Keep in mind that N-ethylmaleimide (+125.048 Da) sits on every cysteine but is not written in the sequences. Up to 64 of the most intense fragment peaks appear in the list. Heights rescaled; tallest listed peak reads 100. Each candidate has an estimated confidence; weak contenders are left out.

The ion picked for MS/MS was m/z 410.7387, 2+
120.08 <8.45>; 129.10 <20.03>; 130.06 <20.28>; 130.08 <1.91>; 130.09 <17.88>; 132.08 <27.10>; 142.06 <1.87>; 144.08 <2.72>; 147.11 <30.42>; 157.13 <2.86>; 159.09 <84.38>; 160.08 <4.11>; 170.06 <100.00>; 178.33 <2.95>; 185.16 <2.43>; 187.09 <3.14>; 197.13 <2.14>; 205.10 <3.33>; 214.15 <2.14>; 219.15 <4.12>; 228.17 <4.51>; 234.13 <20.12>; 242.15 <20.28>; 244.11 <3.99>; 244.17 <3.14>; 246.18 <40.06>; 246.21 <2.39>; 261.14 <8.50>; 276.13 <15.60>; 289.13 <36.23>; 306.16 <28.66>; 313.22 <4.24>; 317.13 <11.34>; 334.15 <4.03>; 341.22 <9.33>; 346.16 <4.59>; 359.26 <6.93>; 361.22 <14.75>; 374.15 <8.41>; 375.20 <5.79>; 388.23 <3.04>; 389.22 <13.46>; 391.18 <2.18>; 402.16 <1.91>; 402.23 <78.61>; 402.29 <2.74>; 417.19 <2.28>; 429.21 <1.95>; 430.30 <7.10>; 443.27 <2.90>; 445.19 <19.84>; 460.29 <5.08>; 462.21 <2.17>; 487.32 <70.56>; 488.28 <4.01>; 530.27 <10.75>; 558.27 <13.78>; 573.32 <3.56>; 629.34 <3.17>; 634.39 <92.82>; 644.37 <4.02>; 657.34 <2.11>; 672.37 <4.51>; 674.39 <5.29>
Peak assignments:
147.11: y1+ +K
246.18: y2+ +V
359.26: y3+ +I
430.30: y4+ +A
487.32: y5+ +G
244.17: y5++
634.39: y6+ +F
334.15: b2+ +WF
391.18: b3+ +G
462.21: b4+ +A
129.10: y1-H2O+
130.09: y1-NH3+
228.17: y2-H2O+
306.16: a2+
402.23: precursor-NH3++
205.10: internal FG
242.15: internal GAI
276.13: internal FGA
341.22: internal GAIV
389.22: internal FGAI
120.08: Imm-F
159.09: Imm-W
Best match: WFGAIVK
Chance of being right: 99%
Mods: none | Elemental formula: C42H61N9O8 | Bond coverage: 6 of 6 | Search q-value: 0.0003 | Order not shown by the fragments: none

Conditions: The study covers Yarrowia lipolytica and Rhodotorula toruloides. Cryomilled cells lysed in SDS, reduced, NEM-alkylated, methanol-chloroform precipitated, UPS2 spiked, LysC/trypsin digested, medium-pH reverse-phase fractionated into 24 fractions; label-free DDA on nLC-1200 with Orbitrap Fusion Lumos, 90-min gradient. Sample details: strain: IFO0880; material: cells; method: label-free data-dependent acquisition, Orbitrap Fusion Lumos. Digestion was done with trypsin. Method used for fragmentation: HCD.